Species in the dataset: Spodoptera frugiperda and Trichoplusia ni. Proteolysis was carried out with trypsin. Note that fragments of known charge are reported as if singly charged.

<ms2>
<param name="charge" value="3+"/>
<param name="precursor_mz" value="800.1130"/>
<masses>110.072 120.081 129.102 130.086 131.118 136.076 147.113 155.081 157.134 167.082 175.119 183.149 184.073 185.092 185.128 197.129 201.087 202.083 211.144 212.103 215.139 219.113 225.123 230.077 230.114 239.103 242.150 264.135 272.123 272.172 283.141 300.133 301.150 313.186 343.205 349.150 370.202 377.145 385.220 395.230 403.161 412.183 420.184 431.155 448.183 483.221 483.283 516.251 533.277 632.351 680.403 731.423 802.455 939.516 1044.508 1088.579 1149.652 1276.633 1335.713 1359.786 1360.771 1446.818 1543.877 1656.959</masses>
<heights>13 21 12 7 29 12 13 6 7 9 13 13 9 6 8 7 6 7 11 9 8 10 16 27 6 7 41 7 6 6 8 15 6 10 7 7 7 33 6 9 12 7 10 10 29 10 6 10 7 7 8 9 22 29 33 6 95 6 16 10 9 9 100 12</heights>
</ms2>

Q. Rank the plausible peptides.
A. LQAGTAAELPSPLPLHAVVW(+3.99)APR (0.90)

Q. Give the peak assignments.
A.
175.119 y1
272.172 y2
343.205 y3
533.277 y4
632.351 y5
731.423 y6
802.455 y7
939.516 y8
1149.652 y10
1359.786 y12
680.403 y12 2+
1446.818 y13
1543.877 y14
1656.959 y15
242.150 b2
313.186 b3
516.251 y4-NH3
225.123 b2-NH3
167.082 internal-PS-H2O
183.149 internal-LP-CO
185.092 internal-PS
201.087 internal-AE
211.144 internal-LP
212.103 internal-AGT-H2O
230.114 internal-AGT
272.123 internal-AAE
301.150 internal-AGTA
395.230 internal-LPSP
110.072 H immonium

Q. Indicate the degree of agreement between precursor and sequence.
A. Expected m/z 800.1129; deviation +0.1 ppm.

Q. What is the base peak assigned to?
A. m/z 1543.877 represents y14, namely the last 14 residues (PSPLPLHAVVWAPR), charge 1+.